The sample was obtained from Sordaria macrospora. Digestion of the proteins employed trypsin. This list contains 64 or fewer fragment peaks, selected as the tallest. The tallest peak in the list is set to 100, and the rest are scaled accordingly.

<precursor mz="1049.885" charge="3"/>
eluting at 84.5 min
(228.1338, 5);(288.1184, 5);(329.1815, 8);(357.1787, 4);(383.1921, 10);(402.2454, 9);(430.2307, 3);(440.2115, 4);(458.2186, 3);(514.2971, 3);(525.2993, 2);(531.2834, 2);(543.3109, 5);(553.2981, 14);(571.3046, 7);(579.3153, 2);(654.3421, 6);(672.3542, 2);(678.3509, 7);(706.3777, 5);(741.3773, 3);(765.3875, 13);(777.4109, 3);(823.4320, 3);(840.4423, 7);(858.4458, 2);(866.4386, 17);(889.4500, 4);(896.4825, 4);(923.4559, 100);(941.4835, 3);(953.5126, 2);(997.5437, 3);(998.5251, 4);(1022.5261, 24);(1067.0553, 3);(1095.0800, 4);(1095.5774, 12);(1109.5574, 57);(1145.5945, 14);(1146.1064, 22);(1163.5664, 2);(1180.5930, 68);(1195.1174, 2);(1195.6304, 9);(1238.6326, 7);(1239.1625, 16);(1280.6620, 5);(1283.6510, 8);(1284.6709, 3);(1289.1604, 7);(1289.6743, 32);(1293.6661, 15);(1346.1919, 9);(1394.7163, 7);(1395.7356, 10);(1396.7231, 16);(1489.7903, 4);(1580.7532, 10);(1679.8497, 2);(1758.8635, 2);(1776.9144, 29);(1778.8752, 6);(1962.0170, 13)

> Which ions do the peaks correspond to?
  402.2454 y4
  531.2834 y5 +E
  678.3509 y6 +F
  765.3875 y7 +S
  383.1921 y7(2+)
  866.4386 y8 +T
  923.4559 y9 +G
  1022.5261 y10 +V
  1109.5574 y11 +S
  1180.5930 y12 +A
  1293.6661 y13 +I
  1394.7163 y14 +T
  1580.7532 y16 +GE
  1679.8497 y17 +V
  840.4423 y17(2+)
  1776.9144 y18 +P
  1962.0170 y20 +GK
  1095.0800 y23(2+) +GGL
  1145.5945 y24(2+) +T
  1195.1174 y25(2+) +V
  1238.6326 y26(2+) +S
  1289.1604 y27(2+) +T
  228.1338 b3 +GIG
  357.1787 b4 +E
  458.2186 b5 +T
  571.3046 b6 +I
  672.3542 b7 +T
  858.4458 b9 +SV
  1163.5664 y12-NH3
  1758.8635 y18-H2O
  1280.6620 y27-NH3(2+)
  440.2115 b5-H2O
  553.2981 b6-H2O
  654.3421 b7-H2O
  741.3773 b8-H2O
  941.4835 b10-H2O
  998.5251 b11-H2O
  329.1815 a4
  543.3109 a6
  288.1184 int(GET)

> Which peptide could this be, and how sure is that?
GIGETITSVTGGLGKPVGETIASVGTSFEGAVR
Estimated probability: 99%

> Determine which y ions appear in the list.
y4, y5, y6, y7, y8, y9, y10, y11, y12, y13, y14, y16, y17, y18, y20, y23, y24, y25, y26 and y27.

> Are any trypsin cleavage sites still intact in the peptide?
The peptide contains none.

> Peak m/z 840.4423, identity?
Ion: y17(2+). m/z: 840.4423. Corresponds to the last 17 residues (VGETIASVGTSFEGAVR), charge 2+.

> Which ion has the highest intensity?
m/z: 923.4559 | Ion: y9 | Description: the last 9 residues (GTSFEGAVR), charge 1+